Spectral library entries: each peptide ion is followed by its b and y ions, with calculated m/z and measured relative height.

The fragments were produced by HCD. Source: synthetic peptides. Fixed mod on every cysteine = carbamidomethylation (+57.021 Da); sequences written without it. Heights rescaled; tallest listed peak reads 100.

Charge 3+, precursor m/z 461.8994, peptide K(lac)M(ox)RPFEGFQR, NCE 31
[
1) 175.119	75 [y_1]
2) 225.627	1 [y_3^2+]
3) 252.634	16 [b_3^2+]
4) 254.137	1 [y_4^2+]
5) 301.160	7 [b_4^2+]
6) 303.178	25 [y_2]
7) 374.694	5 [b_5^2+]
8) 439.215	8 [b_6^2+]
9) 440.719	9 [y_7^2+]
10) 450.246	29 [y_3]
11) 467.726	2 [b_7^2+]
12) 504.260	16 [b_3]
13) 507.267	100 [y_4]
14) 518.770	52 [y_8^2+]
15) 592.287	25 [y_9^2+]
16) 636.310	65 [y_5]
17) 783.378	10 [y_6]
18) 877.424	1 [b_6]
19) 880.431	6 [y_7]
20) 934.445	3 [b_7]
21) 1081.514	1 [b_8]
]

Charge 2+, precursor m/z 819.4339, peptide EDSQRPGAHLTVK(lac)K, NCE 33
[
1) 147.113	9 [y_1]
2) 245.077	2 [b_2]
3) 332.109	1 [b_3]
4) 347.229	100 [y_2]
5) 446.297	23 [y_3]
6) 460.167	1 [b_4]
7) 489.723	30 [b_9^2+]
8) 511.803	1 [y_9^2+]
9) 546.265	20 [b_10^2+]
10) 547.345	24 [y_4]
11) 589.854	1 [y_10^2+]
12) 596.789	42 [b_11^2+]
13) 616.269	23 [b_5]
14) 646.323	17 [b_12^2+]
15) 653.883	1 [y_11^2+]
16) 660.429	10 [y_5]
17) 697.399	33 [y_12^2+]
18) 713.321	1 [b_6]
19) 746.381	33 [b_13^2+]
20) 754.913	6 [y_13^2+]
21) 770.343	2 [b_7]
22) 797.488	5 [y_6]
23) 841.380	16 [b_8]
24) 868.525	1 [y_7]
25) 925.547	1 [y_8]
26) 978.439	24 [b_9]
27) 1022.599	18 [y_9]
28) 1091.523	22 [b_10]
29) 1178.700	2 [y_10]
30) 1192.571	15 [b_11]
31) 1291.639	38 [b_12]
32) 1393.791	1 [y_12]
33) 1491.755	6 [b_13]
]

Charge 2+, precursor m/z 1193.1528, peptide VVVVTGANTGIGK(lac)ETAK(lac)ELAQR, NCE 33
[
1) 175.119	30 [y_1]
2) 199.144	72 [b_2]
3) 298.213	70 [b_3]
4) 303.178	12 [y_2]
5) 374.215	25 [y_3]
6) 397.281	8 [b_4]
7) 487.299	23 [y_4]
8) 498.329	6 [b_5]
9) 616.341	16 [y_5]
10) 626.387	8 [b_7]
11) 816.457	17 [y_6]
12) 887.495	19 [y_7]
13) 988.542	27 [y_8]
14) 1117.585	34 [y_9]
15) 1317.701	17 [y_10]
16) 1374.722	100 [y_11]
17) 1487.806	13 [y_12]
18) 1544.828	46 [y_13]
19) 1645.875	25 [y_14]
20) 1759.918	30 [y_15]
21) 1830.956	6 [y_16]
22) 1887.977	17 [y_17]
23) 1989.025	15 [y_18]
]

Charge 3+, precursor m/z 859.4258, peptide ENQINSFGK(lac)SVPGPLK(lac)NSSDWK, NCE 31
[
1) 147.113	16 [y_1]
2) 244.093	9 [b_2]
3) 268.129	2 [y_4^2+]
4) 333.192	27 [y_2]
5) 372.151	25 [b_3]
6) 448.219	1 [y_3]
7) 485.235	17 [b_4]
8) 535.251	3 [y_4]
9) 573.793	20 [y_9^2+]
10) 589.278	3 [b_10^2+]
11) 599.278	6 [b_5]
12) 602.304	5 [y_10^2+]
13) 622.283	2 [y_5]
14) 650.830	95 [y_11^2+]
15) 686.310	2 [b_6]
16) 700.364	8 [y_12^2+]
17) 736.326	7 [y_6]
18) 890.400	1 [b_8]
19) 936.442	9 [y_7]
20) 945.983	1 [y_16^2+]
21) 989.499	2 [y_17^2+]
22) 1021.513	4 [b_18^2+]
23) 1090.516	13 [b_9]
24) 1146.579	24 [y_9]
25) 1177.548	1 [b_10]
26) 1203.600	6 [y_10]
27) 1215.582	1 [b_21^2+]
28) 1300.653	100 [y_11]
29) 1373.670	1 [b_12]
30) 1399.722	2 [y_12]
31) 1430.691	1 [b_13]
32) 1486.754	4 [y_13]
33) 1640.828	1 [b_15]
]

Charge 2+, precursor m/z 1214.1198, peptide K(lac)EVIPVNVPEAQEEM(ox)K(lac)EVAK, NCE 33
[
1) 330.166	65 [b_2]
2) 429.234	100 [b_3]
3) 542.318	12 [b_4]
4) 943.464	7 [y_16^2+]
5) 1250.593	4 [y_10]
6) 1476.689	33 [y_12]
7) 1885.921	13 [y_16]
]

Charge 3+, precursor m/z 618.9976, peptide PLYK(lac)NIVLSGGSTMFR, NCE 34
[
1) 175.119	33 [y_1]
2) 211.144	18 [b_2]
3) 287.665	4 [b_4^2+]
4) 322.187	3 [y_2]
5) 344.687	12 [b_5^2+]
6) 374.207	8 [b_3]
7) 401.229	8 [b_6^2+]
8) 421.695	3 [y_8^2+]
9) 453.228	9 [y_3]
10) 478.237	11 [y_9^2+]
11) 554.276	10 [y_4]
12) 574.324	23 [b_4]
13) 641.308	8 [y_5]
14) 688.366	65 [b_5]
15) 698.329	29 [y_6]
16) 755.350	59 [y_7]
17) 801.451	61 [b_6]
18) 842.383	100 [y_8]
19) 900.519	20 [b_7]
20) 955.467	70 [y_9]
21) 1054.535	9 [y_10]
]

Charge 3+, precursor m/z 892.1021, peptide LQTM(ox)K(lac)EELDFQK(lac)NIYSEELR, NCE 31
[
1) 175.119	48 [y_1]
2) 209.126	2 [y_3^2+]
3) 242.150	26 [b_2]
4) 288.203	32 [y_2]
5) 343.198	7 [b_3]
6) 417.246	21 [y_3]
7) 474.721	3 [b_7^2+]
8) 546.288	40 [y_4]
9) 588.776	2 [b_9^2+]
10) 633.320	10 [y_5]
11) 662.310	3 [b_10^2+]
12) 690.349	6 [b_5]
13) 749.880	10 [y_11^2+]
14) 796.384	100 [y_6]
15) 819.392	10 [b_6]
16) 909.468	39 [y_7]
17) 928.457	1 [y_14^2+]
18) 948.434	12 [b_7]
19) 1023.511	82 [y_8]
20) 1065.009	6 [b_16^2+]
21) 1176.545	23 [b_9]
22) 1223.627	22 [y_9]
23) 1323.614	6 [b_10]
24) 1351.685	2 [y_10]
25) 1451.672	1 [b_11]
]

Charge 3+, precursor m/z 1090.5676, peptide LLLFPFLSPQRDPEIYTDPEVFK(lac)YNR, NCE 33
[
1) 175.119	22 [y_1]
2) 227.175	69 [b_2]
3) 340.259	14 [b_3]
4) 452.225	7 [y_3]
5) 562.790	8 [y_8^2+]
6) 799.410	10 [y_5]
7) 898.478	10 [y_6]
8) 1124.573	100 [y_8]
9) 1239.600	15 [y_9]
10) 1340.648	11 [y_10]
11) 1392.187	14 [y_22^2+]
]